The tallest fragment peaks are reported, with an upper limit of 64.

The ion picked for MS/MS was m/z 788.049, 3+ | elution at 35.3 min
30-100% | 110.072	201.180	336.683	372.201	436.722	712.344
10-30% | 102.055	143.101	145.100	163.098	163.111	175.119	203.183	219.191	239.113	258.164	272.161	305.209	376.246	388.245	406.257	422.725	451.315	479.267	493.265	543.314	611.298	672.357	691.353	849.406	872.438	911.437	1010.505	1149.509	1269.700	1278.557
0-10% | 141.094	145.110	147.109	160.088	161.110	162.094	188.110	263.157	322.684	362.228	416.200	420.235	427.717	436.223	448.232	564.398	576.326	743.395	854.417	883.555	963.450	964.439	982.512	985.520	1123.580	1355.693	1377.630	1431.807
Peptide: [iTRAQ8plex]-THEAEIVEGENHTYC[Carbamidomethyl]IR
Estimated probability: 0.99
Could also be: n/a
Modifications: an iTRAQ 8-plex tag on the N-terminus and carbamidomethylation on C15; Elemental formula: C93[13C]7H156N29[15N]O34S; Theoretical neutral mass: 2361.1326 Da; Explained intensity: 60%; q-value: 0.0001; Protein: Filamin-A (FLNA, P21333); Location: 2185-2201; Observed mass: 2361.125 Da
Matched peaks: immonium E 102.055; immonium H 110.072; y1 175.119; internal HT 239.113; b2-H2O^2+ 263.157; b2^2+ 272.161; cleaved tag 305.209; b3^2+ 336.683; b4^2+ 372.201; b1 406.257; y6-H2O^2+ 416.200; b5-H2O^2+ 427.717; b5^2+ 436.722; y3 448.232; b6^2+ 493.265; b2 543.314; y4 611.298; b3 672.357; b10-H2O^2+ 691.353; y5 712.344; b4 743.395; y6 849.406; b5-H2O 854.417; b5 872.438; y7 963.450; b6 985.520; y9 1149.509; y10 1278.557; y11 1377.630

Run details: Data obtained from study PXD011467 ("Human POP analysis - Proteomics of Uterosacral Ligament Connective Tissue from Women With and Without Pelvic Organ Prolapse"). The material is from Homo sapiens. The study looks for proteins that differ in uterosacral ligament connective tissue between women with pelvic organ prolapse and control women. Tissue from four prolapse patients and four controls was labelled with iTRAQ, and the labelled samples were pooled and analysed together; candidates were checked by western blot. Protease for the digest: trypsin. Instrument: Q Exactive.